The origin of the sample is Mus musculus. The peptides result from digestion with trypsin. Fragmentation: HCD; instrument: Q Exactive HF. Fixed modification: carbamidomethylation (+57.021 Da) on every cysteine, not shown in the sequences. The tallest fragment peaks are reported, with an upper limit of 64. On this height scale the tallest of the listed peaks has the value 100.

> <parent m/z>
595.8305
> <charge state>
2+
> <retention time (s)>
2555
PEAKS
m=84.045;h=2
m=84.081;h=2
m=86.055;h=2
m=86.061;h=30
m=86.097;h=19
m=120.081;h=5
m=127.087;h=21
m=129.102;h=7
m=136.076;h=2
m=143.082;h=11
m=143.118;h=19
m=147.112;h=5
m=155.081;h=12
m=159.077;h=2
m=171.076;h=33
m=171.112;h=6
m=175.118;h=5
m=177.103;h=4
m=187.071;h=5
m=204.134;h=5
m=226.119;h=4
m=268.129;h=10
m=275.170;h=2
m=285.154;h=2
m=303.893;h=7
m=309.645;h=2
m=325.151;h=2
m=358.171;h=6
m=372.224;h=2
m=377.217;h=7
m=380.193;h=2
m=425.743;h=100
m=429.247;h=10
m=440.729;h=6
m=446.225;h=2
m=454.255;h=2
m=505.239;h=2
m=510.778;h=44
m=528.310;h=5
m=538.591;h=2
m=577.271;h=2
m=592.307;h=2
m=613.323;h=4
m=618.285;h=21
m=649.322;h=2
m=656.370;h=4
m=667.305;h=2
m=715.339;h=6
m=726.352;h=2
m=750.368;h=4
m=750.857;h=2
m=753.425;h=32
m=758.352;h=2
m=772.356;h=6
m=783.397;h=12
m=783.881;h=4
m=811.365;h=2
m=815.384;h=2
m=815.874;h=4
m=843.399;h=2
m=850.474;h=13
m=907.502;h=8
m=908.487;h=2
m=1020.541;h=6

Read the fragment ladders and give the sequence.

The precursor, m/z 595.8305 with charge state 2+, has neutral mass 1189.646 Da.

The y-ion series, read from the C-terminus, with a start of 19.018 (water plus a proton):
y1 147.112: +128.094 = K
y2 204.134: +57.022 = G
y3 275.170: +71.036 = A
y4 372.224: +97.054 = P
y5 429.247: +57.023 = G
y6 528.310: +99.063 = V
y 656.370: +128.060 = a gap that fits Q, or A + G (order open)
y 753.425: +97.055 = P
y 850.474: +97.049 = P
y 907.502: +57.028 = G
y 1020.541: +113.039 = P(+15.99)
Taking the last y ion from MH+ leaves 170.11 = a gap that fits A + V, or G + L/I (order open)

b series, read from the N-terminus, starting from a proton (1.007):
b2 171.112: +170.105 = a gap that fits A + V, or G + L/I (order open)
b 592.307: +421.195 = unidentified residues

Between the cleavages of b 592.307 and y 656.370, by the precursor mass: 57.02 = G
Between the cleavages of b 592.307 and y 528.310, by the precursor mass: 71.04 = A

Together the steps give (170.105 Da)P[Oxidation]GPPGAVGPAGK, with each open stretch written as its mass.

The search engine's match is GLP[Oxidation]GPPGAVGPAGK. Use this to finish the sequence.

170.105 = GL (calculated 170.106)
The peptide's calculated mass is 1189.646 Da.

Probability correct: 0.90
Ions assigned:
84.081,imm K-17
86.097,imm L/I
127.087,int(GP-28)
129.102,y1-18
143.082,int(P[Oxidation]G-28)
143.118,a2
147.112,y1
155.081,int(GP)
171.076,int(P[Oxidation]G)
171.112,b2
204.134,y2
226.119,int(PGA)
268.129,int(P[Oxidation]GP)
275.170,y3
285.154,int(GAVG)
372.224,y4
377.217,y9^2
425.743,y10^2
429.247,y5
454.255,y11^2
510.778,y12^2
528.310,y6
592.307,b7
656.370,y8
753.425,y9
850.474,y10
907.502,y11
1020.541,y12